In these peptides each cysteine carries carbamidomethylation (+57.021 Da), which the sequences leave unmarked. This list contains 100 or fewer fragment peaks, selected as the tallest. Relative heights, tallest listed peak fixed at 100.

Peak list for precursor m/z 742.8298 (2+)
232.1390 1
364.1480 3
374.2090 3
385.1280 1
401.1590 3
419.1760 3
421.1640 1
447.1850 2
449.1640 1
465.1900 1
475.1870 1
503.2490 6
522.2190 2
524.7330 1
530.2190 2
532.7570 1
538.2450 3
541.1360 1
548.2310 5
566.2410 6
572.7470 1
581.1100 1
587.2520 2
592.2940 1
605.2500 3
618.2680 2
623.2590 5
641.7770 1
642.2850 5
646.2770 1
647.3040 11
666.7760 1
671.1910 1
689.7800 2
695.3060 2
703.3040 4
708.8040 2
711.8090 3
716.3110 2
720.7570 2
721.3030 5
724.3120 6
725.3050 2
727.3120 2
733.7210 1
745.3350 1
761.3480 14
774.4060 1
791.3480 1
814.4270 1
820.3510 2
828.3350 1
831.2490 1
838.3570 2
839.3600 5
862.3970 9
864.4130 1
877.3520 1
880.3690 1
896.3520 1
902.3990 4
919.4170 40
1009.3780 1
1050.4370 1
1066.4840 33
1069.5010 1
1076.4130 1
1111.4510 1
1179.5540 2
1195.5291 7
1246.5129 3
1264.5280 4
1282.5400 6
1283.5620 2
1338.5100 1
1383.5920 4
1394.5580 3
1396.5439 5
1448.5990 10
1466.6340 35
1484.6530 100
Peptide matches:
  TTSEFGTNGSEAAGR (confidence 99%)
Modifications: none
Mass error: -6.0 ppm
Backbone bonds with an ion: 11 of 14
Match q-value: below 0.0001
Species: Periconia digitata
Neutral mass: 1483.645 Da
Marked peaks: y(2) 232.1390, internal SEF 364.1480, y(4) 374.2090, b(4)-18 401.1590, b(4) 419.1760, y(5) 503.2490, y(11)-18^2+ 524.7330, a(5) 538.2450, b(5)-18 548.2310, b(5) 566.2410, b(6)-18 605.2500, b(6) 623.2590, y(13)^2+ 641.7770, y(7) 647.3040, b(7) 724.3120, y(8) 761.3480, b(8)-18 820.3510, b(8) 838.3570, y(9) 862.3970, b(9)-18 877.3520, y(10)-17 902.3990, y(10) 919.4170, y(11) 1066.4840, b(11) 1111.4510, y(12) 1195.5291, y(13)-18 1264.5280, y(13) 1282.5400, y(14) 1383.5920, parent 1484.6530

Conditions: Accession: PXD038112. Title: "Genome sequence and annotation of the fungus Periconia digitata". The sample was taken from Periconia digitata. Recorded for this sample: strain: Y3 (CNCM I-4278); material: mycelium. For digestion, trypsin was used. Spectra were acquired on timsTOF Pro.